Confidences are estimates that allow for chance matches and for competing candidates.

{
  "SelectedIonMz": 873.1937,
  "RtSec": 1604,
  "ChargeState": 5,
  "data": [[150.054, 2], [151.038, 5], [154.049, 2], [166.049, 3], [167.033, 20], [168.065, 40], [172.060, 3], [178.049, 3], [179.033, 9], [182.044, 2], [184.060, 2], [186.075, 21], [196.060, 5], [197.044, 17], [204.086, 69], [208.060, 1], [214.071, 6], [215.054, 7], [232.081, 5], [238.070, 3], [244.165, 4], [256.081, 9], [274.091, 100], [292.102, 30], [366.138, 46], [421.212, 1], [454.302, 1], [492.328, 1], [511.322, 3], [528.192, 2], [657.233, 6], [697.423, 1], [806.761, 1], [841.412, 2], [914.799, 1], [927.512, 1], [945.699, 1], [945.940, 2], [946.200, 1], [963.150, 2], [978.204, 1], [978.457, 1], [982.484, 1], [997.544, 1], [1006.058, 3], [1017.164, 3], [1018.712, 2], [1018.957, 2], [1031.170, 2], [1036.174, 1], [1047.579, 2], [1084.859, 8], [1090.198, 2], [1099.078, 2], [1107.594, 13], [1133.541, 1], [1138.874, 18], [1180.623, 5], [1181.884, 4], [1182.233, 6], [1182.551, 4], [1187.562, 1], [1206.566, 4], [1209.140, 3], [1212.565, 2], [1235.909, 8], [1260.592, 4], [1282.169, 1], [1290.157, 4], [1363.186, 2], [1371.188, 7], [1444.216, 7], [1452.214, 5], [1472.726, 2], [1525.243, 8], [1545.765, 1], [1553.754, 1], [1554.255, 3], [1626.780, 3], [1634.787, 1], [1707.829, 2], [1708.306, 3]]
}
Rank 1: KLHINHNN[Glycan:HexNAc4Hex5Fuc1NeuAc2]LTESVGPLPK
Probability: 90%
Competing matches: none found
PTMs: an N-glycan of composition HexNAc4Hex5Fuc1NeuAc2 on N8; Theoretical neutral mass: 4360.9314 Da; Matched intensity: 62%; Bonds covered: 6 of 17
Identified fragments: 274.09 -> oxonium NeuAc-H2O | 204.09 -> oxonium HexNAc | 366.14 -> oxonium HexHexNAc | 168.07 -> oxonium HexNAc-2H2O | 292.10 -> oxonium NeuAc | 186.08 -> oxonium HexNAc-H2O | 1107.59 -> Y1²⁺ | 1371.19 -> Y4²⁺ | 657.23 -> oxonium HexHexNAcNeuAc | 1452.21 -> Y5²⁺ | 1180.62 -> Y1+Fuc²⁺ | 244.17 -> y_2 | 1290.16 -> Y3²⁺ | 1209.14 -> Y2²⁺ | 511.32 -> y_5 | 1006.06 -> Y0²⁺ | 528.19 -> oxonium Hex2HexNAc | 454.30 -> y_4 | 697.42 -> y_7 | 1282.17 -> Y2+Fuc²⁺ | 927.51 -> y_9 | 492.33 -> b_4

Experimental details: Proteins were digested with trypsin. Precursors were fragmented using HCD.